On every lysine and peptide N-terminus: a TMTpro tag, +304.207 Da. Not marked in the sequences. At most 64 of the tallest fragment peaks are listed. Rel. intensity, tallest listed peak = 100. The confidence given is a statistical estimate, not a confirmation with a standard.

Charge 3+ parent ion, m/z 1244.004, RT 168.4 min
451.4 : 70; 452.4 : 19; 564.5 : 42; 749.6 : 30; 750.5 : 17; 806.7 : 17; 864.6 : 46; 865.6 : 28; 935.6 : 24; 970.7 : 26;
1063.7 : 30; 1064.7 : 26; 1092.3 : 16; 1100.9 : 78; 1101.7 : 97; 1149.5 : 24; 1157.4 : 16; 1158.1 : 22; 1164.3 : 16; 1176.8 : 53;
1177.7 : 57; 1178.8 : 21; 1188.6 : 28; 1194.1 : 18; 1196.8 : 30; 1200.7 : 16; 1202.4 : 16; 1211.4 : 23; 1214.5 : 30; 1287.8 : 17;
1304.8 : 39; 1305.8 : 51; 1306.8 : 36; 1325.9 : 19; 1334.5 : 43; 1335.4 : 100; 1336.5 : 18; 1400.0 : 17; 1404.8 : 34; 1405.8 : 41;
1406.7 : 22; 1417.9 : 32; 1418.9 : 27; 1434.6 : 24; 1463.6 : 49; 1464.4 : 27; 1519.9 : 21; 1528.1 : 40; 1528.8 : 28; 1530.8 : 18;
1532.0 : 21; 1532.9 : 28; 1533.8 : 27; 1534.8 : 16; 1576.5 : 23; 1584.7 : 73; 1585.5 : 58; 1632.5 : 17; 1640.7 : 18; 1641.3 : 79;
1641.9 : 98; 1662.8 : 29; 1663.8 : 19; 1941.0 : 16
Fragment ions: 451.4 y1, 452.4 y1 isotope, 564.5 y2, 749.6 b4, 750.5 b4 isotope, 806.7 y4, 864.6 b5, 865.6 b5 isotope, 935.6 y5, 1063.7 y6, 1100.9 b16^2, 1157.4 b17^2, 1176.8 y7, 1287.8 y8-NH3 or b9-H2O, 1304.8 y8, 1305.8 b9, 1306.8 b9 isotope, 1334.5 b20^2, 1400.0 y9-H2O, 1404.8 b10, 1417.9 y9, 1418.9 y9 isotope, 1532.0 y23-H2O^2, 1532.9 b11, 1533.8 b11 isotope, 1640.7 b25^2, 1662.8 y25^2
Putative peptide: TLMVDPSQEVQENYNFLLQLQEELLK
Conf.: 0.99
Mods: only the fixed ones; Chemical formula: C155[13C]14H271N35[15N]4O52S; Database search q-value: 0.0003; From protein: FACT complex subunit SPT16 (SUPT16H, Q9Y5B9); Position in protein: 289-314; Neutral mass: 3728.990 Da; Stretches of unproven order: L2-V4, P6-E9, E12-F16, E23-L24

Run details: The sample was prepared from Homo sapiens. Sample conditions: strain: HEK293T; material: cultured cells; extract: AHA-labelled newly synthesized proteins, streptavidin enrichment. The sample was digested using trypsin. Instrument: Orbitrap Fusion Lumos (fragmentation by CID). Expect fragment mass errors of up to 0.5 m/z.